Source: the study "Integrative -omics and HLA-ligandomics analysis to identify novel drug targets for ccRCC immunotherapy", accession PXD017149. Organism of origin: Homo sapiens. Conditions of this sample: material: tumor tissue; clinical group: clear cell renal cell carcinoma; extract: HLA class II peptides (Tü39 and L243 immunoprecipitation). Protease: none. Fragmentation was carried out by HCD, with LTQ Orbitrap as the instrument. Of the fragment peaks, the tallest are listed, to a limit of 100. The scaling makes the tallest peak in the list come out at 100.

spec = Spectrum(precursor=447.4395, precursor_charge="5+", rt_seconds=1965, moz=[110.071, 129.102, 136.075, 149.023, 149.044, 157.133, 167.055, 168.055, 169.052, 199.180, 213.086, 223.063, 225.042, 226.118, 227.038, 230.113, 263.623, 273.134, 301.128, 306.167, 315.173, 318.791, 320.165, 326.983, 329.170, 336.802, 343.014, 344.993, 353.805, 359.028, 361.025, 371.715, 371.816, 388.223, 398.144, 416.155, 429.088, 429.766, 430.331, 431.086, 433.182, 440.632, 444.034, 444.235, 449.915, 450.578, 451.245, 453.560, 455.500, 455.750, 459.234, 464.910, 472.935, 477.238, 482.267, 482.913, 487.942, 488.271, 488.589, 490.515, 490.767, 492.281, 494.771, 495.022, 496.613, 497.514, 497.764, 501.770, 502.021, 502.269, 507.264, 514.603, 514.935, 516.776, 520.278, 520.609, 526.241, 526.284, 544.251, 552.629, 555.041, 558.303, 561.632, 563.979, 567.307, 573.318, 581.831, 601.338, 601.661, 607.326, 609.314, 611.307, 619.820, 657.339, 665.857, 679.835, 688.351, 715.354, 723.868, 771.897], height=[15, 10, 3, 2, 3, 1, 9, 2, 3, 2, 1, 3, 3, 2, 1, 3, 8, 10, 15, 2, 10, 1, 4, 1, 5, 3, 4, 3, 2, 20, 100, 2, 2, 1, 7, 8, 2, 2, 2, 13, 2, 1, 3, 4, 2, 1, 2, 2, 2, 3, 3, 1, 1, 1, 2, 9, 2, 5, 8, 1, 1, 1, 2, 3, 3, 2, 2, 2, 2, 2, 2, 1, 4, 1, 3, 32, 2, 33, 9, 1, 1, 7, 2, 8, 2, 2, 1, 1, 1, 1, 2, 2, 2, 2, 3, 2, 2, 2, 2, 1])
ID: HYDKILAHSRIRGRDQGPN
Reliability: 0.90
Also possible: nothing close
PTMs: none
Calculated mass: 2232.1624 Da
Matched intensity: 32%
Bond coverage: 7 of 18
Source protein: Periostin (POSTN, Q15063)
Residues the ladder does not order: H1-Y2, H8-G17, P18-N19
Marked peaks: 230.11 y2; 464.91 y12(3+); 488.59 y13(3+); 526.28 y14(3+); 563.98 y15(3+); 301.13 b2; 416.16 b3; 544.25 b4; 657.34 b5; 329.17 b5(2+); 213.09 y2-NH3; 497.76 y9-H2O(2+); 619.82 y11-NH3(2+); 688.35 y12-NH3(2+); 723.87 y13-NH3(2+); 398.14 b3-H2O; 526.24 b4-H2O; 263.62 b4-H2O(2+); 320.17 b5-H2O(2+); 273.13 a2; 444.03 prec-NH3(5+); 520.28 int YDKI; 110.07 immonium H; 136.08 immonium Y; 444.24 prec-NH3(5+) iso1